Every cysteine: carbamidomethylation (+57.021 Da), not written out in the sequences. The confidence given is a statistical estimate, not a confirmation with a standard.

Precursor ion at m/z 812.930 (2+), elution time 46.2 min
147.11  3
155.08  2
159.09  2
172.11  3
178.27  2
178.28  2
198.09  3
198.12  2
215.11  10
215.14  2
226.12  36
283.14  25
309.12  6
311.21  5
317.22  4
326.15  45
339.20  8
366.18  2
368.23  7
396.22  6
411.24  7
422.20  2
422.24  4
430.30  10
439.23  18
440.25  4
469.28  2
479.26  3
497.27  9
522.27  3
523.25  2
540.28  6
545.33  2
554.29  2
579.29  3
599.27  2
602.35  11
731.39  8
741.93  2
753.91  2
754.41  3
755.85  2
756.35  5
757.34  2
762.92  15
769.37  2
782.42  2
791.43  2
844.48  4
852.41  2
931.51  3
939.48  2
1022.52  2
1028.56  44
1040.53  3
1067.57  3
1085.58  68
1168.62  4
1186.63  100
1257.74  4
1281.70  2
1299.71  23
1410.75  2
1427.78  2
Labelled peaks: {"147.11": "y1", "317.22": "y3", "430.30": "y4", "545.33": "y5", "602.35": "y6", "731.39": "y7", "844.48": "y8", "931.51": "y9", "1028.56": "y10", "1085.58": "y11", "1186.63": "y12", "1299.71": "y13", "1427.78": "y14", "762.92": "y15 2+", "198.09": "b2", "326.15": "b3", "439.23": "b4", "540.28": "b5", "1067.57": "y11-H2O", "1168.62": "y12-H2O", "1281.70": "y13-H2O", "1410.75": "y14-NH3", "753.91": "y15-H2O 2+", "754.41": "y15-NH3 2+", "309.12": "b3-NH3", "422.20": "b4-NH3", "522.27": "b5-H2O", "523.25": "b5-NH3", "579.29": "b6-H2O", "411.24": "a4", "155.08": "internal GP", "198.12": "internal PQ-CO", "215.14": "internal IT", "226.12": "internal PQ", "339.20": "internal PQI", "440.25": "internal PQIT", "497.27": "internal PQITG", "599.27": "internal PSLEGD"}
Best candidate: [Carbamyl]-GPQITGPSLEGDLGLK (80%)

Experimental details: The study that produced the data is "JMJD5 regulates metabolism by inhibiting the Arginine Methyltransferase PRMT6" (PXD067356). Organisms in this study: Homo sapiens and Mus musculus. Experimental condition: genotype: JMJD5 wild type. The protein sample was treated with trypsin for digestion. Tandem mass spectra were obtained on Orbitrap Fusion Lumos by means of HCD fragmentation.